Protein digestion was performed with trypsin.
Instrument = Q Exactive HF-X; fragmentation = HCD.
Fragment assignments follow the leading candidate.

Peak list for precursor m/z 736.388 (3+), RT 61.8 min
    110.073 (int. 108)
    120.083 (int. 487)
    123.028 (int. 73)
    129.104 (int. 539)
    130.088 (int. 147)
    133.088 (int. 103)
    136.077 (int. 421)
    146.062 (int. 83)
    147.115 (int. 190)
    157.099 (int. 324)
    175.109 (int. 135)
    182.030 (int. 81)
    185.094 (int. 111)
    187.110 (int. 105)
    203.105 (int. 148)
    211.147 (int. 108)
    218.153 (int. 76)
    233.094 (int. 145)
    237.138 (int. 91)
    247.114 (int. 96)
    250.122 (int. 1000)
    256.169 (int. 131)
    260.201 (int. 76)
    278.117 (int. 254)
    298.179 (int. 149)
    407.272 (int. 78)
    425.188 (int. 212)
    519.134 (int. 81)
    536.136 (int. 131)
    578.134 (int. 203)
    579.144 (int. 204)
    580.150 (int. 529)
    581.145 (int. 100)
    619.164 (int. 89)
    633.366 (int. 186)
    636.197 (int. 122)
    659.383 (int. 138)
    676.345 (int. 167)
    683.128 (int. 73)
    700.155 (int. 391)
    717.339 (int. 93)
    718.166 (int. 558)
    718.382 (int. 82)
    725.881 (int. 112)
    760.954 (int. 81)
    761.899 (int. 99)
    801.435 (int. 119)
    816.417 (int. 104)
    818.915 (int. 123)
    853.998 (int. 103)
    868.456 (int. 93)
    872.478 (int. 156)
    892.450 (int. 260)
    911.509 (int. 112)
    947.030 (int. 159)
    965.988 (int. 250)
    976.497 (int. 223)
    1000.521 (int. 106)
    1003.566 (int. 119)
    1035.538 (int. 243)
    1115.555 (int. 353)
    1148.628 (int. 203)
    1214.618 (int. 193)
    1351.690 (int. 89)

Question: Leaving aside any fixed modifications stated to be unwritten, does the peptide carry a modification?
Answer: Yes. To report: oxidation on M8.

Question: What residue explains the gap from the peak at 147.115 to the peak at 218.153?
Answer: The gap comes to 71.038. The residue that fits is alanine (A), residue mass 71.037.

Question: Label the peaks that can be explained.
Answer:
- imm. H, 110.073
- imm. F, 120.083
- a2, 129.104
- y1-NH3, 130.088
- imm. Y, 136.077
- y1, 147.115
- b2, 157.099
- y2, 218.153
- b3, 256.169
- y13++, 761.899
- y7, 801.435
- y15++, 868.456
- y8, 872.478
- y17++, 976.497
- y9, 1035.538
- y10, 1148.628

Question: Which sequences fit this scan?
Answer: GVVSENVM(ox)NLLYAFHEGIAK - 99%

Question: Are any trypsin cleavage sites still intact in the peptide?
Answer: Count: 0.

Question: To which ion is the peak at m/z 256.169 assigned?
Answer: m/z 256.169 = b3; the first 3 residues (GVV), charge 1+.

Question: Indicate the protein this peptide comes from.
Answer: Metaphase chromosome protein 1 (KII88_01585, A0AB35FXE0, Leuconostoc gelidum), residues 247 to 266.

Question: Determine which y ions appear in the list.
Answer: y1, y2, y7, y8, y9, y10, y13, y15 and y17.